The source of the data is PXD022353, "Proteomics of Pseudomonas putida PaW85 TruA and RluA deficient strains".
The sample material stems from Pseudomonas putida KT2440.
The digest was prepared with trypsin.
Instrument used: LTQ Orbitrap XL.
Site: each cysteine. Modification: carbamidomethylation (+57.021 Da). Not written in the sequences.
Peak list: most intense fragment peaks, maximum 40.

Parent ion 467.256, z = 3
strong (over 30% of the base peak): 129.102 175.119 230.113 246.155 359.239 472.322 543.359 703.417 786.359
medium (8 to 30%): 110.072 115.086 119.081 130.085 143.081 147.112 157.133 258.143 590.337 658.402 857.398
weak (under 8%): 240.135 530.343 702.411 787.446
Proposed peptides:
1) AAEKAEADAALIAR 99%
Theoretical neutral mass: 1398.7467 Da
Share of listed intensity explained: 65%
Bond coverage: 7 of 13
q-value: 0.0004
Source protein: 4-hydroxy-3-methylbut-2-en-1-yl diphosphate synthase (flavodoxin) (ispG, Q88PJ7)
Location: 355-368
Organism: Pseudomonas putida
Matched peaks:
a2	115.09
b2	143.08
y1	175.12
internal EK-H2O	240.14
y2	246.16
internal EK	258.14
y3	359.24
y4	472.32
y5	543.36
b8	786.36
b9	857.40